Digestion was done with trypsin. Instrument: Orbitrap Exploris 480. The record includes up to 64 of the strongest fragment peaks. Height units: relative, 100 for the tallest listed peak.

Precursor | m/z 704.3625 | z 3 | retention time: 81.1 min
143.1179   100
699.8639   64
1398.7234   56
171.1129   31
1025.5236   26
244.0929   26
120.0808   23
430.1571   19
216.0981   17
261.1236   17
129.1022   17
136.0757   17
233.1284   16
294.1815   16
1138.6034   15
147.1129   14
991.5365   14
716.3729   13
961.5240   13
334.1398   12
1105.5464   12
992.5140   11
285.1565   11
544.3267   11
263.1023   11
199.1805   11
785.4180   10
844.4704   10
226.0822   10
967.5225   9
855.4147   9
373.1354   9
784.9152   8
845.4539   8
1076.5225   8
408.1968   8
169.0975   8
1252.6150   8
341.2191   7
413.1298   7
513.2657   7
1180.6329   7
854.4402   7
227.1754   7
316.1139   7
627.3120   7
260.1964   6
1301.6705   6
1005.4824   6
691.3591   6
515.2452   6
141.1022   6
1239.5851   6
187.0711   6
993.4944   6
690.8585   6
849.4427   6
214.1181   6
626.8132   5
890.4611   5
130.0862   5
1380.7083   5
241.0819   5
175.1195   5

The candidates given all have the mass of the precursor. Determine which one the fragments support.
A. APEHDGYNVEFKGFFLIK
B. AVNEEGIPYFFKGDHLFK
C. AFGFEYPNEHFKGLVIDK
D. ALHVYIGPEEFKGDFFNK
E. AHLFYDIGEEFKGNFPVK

Candidate B, AVNEEGIPYFFKGDHLFK.

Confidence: 90%
Explained peaks: 120.0808 is imm. F, 129.1022 is y(1)-H2O, 130.0862 is y(1)-NH3, 136.0757 is imm. Y, 143.1179 is a(2), 147.1129 is y(1), 171.1129 is b(2), 187.0711 is internal-EG, 214.1181 is internal-VN, 216.0981 is internal-NE-CO, 226.0822 is internal-NE-H2O, 233.1284 is internal-PY-CO, 244.0929 is internal-NE, 261.1236 is internal-PY, 285.1565 is b(3), 294.1815 is y(2), 316.1139 is internal-EEG, 373.1354 is internal-NEE, 430.1571 is internal-NEEG, 544.3267 is y(4), 690.8585 is y(11)-H2O^2, 691.3591 is y(11)-H2O^2+i, 699.8639 is y(11)^2, 716.3729 is y(6), 784.9152 is y(13)^2, 785.4180 is y(13)^2+i, 844.4704 is y(7), 849.4427 is y(14)^2, 991.5365 is y(8), 1138.6034 is y(9), 1301.6705 is y(10), 1380.7083 is y(11)-H2O, 1398.7234 is y(11)